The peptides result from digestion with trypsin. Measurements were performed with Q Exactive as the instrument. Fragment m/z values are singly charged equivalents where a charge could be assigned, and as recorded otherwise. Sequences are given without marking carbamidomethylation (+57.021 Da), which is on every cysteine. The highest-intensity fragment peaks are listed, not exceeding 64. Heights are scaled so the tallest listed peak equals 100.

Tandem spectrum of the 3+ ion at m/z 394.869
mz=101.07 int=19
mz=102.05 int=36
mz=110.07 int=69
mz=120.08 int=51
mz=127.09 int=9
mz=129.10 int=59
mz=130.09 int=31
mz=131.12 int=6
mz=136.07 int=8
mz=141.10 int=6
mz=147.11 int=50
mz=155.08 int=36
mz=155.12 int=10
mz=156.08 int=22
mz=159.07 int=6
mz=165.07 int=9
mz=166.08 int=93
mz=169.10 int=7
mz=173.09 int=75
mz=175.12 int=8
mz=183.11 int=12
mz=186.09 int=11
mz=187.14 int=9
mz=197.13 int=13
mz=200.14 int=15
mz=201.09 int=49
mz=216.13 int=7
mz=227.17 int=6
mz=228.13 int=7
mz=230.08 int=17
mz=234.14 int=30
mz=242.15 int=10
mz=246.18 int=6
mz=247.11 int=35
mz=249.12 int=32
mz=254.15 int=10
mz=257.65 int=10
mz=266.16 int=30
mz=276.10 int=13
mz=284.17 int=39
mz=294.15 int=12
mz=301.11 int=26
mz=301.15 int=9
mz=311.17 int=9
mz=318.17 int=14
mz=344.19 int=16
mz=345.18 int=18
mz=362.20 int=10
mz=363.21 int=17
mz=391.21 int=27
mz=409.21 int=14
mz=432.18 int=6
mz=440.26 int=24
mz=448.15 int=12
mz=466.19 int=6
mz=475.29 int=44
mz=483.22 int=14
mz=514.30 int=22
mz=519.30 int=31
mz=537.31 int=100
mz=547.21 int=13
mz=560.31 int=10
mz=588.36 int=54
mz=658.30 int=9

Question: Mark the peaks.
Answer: 147.11: y1 +K, 284.17: y2 +H, 440.26: y4 +GV, 537.31: y5 +P, 247.11: b2 +VM[Oxidation], 432.18: b4 +QG, 547.21: b5 +D, 129.10: y1-18, 130.09: y1-17, 266.16: y2-18, 183.11: b2-64, 311.17: b3-64, 483.22: b5-64, 254.15: VPG internal, 294.15: GVH internal, 301.11: QGD internal, 391.21: PGVH internal, 448.15: M[Oxidation]QGD internal, 101.07: imm Q, 110.07: imm H

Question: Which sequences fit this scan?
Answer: VM[Oxidation]QGDVPGVHK
Confidence: almost certain

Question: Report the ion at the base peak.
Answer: What appears at m/z 537.31 is y5, namely the last 5 residues (PGVHK), charge 1+.

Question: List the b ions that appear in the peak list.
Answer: b2, b4 and b5.